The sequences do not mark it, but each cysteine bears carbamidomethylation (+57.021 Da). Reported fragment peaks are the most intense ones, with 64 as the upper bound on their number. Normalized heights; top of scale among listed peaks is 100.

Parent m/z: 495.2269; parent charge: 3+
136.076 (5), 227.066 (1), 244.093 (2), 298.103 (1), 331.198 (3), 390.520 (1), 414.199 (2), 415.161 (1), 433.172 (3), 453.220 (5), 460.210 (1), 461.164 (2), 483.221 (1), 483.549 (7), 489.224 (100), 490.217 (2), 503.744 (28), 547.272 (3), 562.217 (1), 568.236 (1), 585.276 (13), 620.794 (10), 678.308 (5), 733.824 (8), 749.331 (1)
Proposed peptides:
1. QDAYTRSDSEPSK, probability 99%
Theoretical neutral mass: 1482.6587 Da
Bonds covered: 8 of 12
Measured neutral mass: 1482.659 Da
Residues whose order the peaks leave open: S7-D8, S9-E10, P11-K13
Peak annotations: 489.224 is prec-H2O+++, 503.744 is y9++, 585.276 is y10++, 620.794 is y11++, 453.220 is y8++, 678.308 is y12++, 136.076 is imm(Y), 331.198 is y3, 547.272 is y5, 414.199 is y11+++, 461.164 is b4-NH3, 244.093 is b2, 227.066 is b2-NH3, 568.236 is b10-H2O++, 298.103 is b3-NH3, 390.520 is y10+++, 749.331 is y7, 562.217 is b5-NH3

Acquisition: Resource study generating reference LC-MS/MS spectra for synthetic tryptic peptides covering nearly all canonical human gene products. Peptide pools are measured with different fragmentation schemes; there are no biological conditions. Ion dissociation was performed by HCD. Origin: chemical peptide synthesis.